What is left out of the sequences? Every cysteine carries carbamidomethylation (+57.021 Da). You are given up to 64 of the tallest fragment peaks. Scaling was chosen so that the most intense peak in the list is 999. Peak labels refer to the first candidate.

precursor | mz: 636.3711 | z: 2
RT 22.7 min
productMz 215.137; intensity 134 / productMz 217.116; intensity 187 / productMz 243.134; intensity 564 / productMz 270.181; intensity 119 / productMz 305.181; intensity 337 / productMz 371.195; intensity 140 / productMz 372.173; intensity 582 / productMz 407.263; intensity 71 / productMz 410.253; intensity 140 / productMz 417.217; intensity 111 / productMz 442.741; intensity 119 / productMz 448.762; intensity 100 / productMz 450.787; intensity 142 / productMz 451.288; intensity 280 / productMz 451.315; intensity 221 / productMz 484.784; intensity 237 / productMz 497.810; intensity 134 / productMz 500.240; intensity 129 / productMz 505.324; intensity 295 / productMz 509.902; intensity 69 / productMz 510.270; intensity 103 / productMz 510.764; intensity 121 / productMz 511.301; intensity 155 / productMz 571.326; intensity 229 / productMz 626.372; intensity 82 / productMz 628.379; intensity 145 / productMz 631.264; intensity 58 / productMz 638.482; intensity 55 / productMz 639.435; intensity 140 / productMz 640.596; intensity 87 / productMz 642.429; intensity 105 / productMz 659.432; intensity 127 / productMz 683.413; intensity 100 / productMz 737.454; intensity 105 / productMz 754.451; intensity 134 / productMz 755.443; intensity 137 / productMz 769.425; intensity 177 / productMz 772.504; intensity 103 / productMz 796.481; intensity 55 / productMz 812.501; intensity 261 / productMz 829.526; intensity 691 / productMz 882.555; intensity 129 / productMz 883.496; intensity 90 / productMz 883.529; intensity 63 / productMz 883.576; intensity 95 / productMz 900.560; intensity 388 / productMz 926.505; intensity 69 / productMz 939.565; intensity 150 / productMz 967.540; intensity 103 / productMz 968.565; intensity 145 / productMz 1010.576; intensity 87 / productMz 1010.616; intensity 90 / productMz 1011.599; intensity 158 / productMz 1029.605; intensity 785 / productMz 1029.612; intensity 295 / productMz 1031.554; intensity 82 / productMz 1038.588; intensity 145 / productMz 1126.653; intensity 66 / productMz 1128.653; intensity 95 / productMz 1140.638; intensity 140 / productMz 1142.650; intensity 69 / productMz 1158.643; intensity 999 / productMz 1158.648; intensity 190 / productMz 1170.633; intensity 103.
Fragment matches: 305.181 = y3, 659.432 = y6, 772.504 = y7, 829.526 = y8, 900.560 = y9, 450.787 = y9^2, 1029.605 = y10, 1158.648 = y11, 243.134 = b2, 372.173 = b3, 500.240 = b5, 769.425 = b7, 967.540 = b9, 1038.588 = b10, 217.116 = y2-NH3, 812.501 = y8-NH3, 882.555 = y9-H2O, 883.529 = y9-NH3, 1011.599 = y10-H2O, 1140.638 = y11-H2O, 215.137 = a2, 939.565 = a9, 270.181 = VVA internal, 371.195 = EAGL internal
ID: LEEAGLRVVASK
How sure: 0.99
PTMs: none | Formula: C55H98N16O18 | Calculated monoisotopic mass: 1270.7245 Da | Precursor mass error: +2.5 ppm | Cleavages seen: 9 of 11 | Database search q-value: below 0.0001 | From protein: Nucleoside diphosphate kinase (ndk, Q57E46) | Protein positions: 27-38 | Measured neutral mass: 1270.728 Da

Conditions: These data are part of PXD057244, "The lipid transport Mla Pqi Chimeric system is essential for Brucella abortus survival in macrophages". The sample was prepared from Brucella abortus. Recorded for this sample: material: cell lysate; extract: Strep-tag affinity pull-down of MpcA (MagStrep XT beads). Protein digestion was performed with trypsin. Instrument: timsTOF Pro.